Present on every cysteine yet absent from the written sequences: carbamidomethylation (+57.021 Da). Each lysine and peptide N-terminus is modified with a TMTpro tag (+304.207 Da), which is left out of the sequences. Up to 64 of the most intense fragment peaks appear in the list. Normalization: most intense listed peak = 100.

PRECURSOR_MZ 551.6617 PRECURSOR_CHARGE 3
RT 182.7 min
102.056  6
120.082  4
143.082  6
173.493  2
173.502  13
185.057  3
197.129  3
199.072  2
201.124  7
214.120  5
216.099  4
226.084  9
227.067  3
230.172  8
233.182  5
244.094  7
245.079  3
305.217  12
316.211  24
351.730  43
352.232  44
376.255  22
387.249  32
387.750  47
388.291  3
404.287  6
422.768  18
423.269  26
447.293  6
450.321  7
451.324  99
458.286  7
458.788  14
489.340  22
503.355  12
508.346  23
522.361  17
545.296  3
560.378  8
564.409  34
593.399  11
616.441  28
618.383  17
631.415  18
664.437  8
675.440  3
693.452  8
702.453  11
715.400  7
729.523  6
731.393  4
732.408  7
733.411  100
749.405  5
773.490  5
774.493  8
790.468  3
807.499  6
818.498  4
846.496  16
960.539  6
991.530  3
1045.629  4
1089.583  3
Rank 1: ALEDINELK - 99%
Chemical formula: C61[13C]14H127N13[15N]4O23
Mass error: -0.6 ppm
Explained intensity: 40%
Bond coverage: 8 of 8
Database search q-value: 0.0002
Taxon: Mus musculus
Order not shown by the fragments: none
Peak assignments: 733.411 = b4, 451.324 = y1, 564.409 = y2, 489.340 = b2, 376.255 = b1, 618.383 = b3, 846.496 = b5, 305.217 = tag ion, 693.452 = y3, 715.400 = b4-H2O, 102.056 = imm E, 807.499 = y4, 960.539 = b6, 818.498 = a5, 1089.583 = b7, 675.440 = y3-H2O, 790.468 = y4-NH3
Another precursor seems to contribute: AAIAAAAAAAAAK (3+), giving 447.293 = b2, 522.361 = y2, 560.378 = b3, 593.399 = y3, 631.415 = b4, 664.437 = y4, 702.453 = b5, 773.490 = b6

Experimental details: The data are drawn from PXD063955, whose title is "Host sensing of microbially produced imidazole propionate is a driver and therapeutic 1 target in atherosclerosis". Sample: Mus musculus. The proteins underwent trypsin digestion. The measurements used Orbitrap Fusion as the mass spectrometer and HCD for fragmentation.